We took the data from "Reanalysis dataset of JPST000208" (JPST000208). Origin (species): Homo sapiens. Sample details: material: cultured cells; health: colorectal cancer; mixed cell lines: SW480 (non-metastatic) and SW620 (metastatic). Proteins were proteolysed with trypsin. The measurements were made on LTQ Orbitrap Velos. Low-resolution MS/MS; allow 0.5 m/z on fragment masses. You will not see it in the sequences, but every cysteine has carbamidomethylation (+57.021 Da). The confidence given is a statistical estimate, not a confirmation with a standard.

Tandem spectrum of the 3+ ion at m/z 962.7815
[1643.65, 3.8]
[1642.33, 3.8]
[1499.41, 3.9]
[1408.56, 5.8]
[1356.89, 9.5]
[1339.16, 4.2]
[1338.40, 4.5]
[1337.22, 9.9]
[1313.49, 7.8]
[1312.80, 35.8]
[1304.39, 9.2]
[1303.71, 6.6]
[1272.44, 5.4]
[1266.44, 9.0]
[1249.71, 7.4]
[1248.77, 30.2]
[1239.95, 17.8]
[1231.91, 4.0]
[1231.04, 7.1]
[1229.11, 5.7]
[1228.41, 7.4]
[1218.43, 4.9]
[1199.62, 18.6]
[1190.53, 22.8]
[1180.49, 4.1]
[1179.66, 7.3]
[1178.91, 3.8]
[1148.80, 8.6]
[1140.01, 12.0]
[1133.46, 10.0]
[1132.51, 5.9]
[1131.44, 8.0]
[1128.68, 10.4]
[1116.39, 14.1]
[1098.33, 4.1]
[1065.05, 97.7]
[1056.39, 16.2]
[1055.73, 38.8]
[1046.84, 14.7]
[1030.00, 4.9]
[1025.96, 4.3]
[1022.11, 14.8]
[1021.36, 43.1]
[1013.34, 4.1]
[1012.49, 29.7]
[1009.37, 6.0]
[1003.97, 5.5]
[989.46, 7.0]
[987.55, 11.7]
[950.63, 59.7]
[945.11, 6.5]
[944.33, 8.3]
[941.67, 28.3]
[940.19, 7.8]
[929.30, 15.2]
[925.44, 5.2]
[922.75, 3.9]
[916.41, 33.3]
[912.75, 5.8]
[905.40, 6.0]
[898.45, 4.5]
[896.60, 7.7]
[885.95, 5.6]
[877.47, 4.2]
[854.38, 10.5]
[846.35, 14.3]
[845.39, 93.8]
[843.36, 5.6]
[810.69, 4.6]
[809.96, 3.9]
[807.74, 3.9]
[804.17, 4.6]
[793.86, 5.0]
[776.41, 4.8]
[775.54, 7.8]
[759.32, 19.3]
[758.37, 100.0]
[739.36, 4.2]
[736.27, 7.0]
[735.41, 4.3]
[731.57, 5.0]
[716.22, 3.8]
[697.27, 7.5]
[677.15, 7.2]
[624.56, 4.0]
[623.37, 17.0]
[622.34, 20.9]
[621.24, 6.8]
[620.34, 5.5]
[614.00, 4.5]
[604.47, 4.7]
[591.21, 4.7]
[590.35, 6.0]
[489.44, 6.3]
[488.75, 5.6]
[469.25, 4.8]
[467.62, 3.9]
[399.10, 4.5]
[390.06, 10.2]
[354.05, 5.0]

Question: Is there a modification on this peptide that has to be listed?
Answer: Yes, the peptide bears oxidation on M13.

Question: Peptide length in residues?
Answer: Peptide length = 26 residues.

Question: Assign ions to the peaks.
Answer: y3 390.06, y7 758.37, y8 845.39, y9 916.41, y10 987.55, y11 1116.39, y15++ 775.54, y17++ 854.38, y20++ 1046.84, y21++ 1128.68, b10 1266.44, b12 1408.56, b15++ 885.95, b16++ 950.63, b18++ 1021.36, b19++ 1065.05, b21++ 1148.80, b22++ 1199.62, b23++ 1248.77, b24++ 1312.80, b25++ 1356.89, y9-H2O 898.45, b7-NH3 905.40, b18-H2O++ 1012.49, b21-H2O++ 1140.01, b22-H2O++ 1190.53, b23-H2O++ 1239.95, b19-NH3++ or b19-H2O++ 1056.39, b24-H2O++ or b24-NH3++ 1304.39, y7 M+1 759.32, y8 M+1 846.35

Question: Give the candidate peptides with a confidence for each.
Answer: DLDTWYKEQSAAM[Oxidation]SQEAASPATVQSR
Assignment confidence: almost certain, 99%

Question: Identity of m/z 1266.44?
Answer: For m/z 1266.44, the assignment is b10: the first 10 residues (DLDTWYKEQS), charge 1+.

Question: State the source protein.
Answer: Keratin, type I cytoskeletal 23 (KRT23, Q9C075), residues 258 to 283.

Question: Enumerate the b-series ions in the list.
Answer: b10, b12, b15, b16, b18, b19, b21, b22, b23, b24 and b25.